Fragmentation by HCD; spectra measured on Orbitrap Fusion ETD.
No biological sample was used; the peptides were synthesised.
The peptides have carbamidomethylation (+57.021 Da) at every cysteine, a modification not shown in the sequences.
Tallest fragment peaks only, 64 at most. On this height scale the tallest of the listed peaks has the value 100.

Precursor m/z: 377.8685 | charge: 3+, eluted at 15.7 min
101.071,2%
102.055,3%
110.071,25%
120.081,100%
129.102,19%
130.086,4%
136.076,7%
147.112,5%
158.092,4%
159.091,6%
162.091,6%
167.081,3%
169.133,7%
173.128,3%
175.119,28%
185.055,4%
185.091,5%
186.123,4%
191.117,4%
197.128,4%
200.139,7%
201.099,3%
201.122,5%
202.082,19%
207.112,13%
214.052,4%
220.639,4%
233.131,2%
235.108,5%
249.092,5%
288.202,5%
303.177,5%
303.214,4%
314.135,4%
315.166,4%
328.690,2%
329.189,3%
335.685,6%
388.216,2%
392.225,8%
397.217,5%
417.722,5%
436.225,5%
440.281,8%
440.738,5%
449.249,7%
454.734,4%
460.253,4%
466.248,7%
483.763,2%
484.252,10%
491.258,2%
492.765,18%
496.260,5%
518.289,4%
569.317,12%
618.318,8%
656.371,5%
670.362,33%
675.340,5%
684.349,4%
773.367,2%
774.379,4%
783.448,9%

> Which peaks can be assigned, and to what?
mz,ion
175.119,y1
303.214,y2
220.639,y3²⁺
569.317,y4
670.362,y5
335.685,y5²⁺
783.448,y6
392.225,y6²⁺
449.249,y7²⁺
492.765,y8²⁺
235.108,b2
158.092,y1-NH3
440.738,y7-NH3²⁺
483.763,y8-H2O²⁺
484.252,y8-NH3²⁺
207.112,a2
202.082,int(SN)
315.166,int(SNL)
102.055,imm. E
110.071,imm. H
120.081,imm. F

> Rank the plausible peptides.
- FSNLTEHKR - 0.99

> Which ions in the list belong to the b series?
b2.

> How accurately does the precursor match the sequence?
With a calculated m/z of 377.8684, the error comes to +0.4 ppm.

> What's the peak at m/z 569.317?
The ion at m/z 569.317 is y4, corresponding to the last 4 residues (EHKR), charge 1+.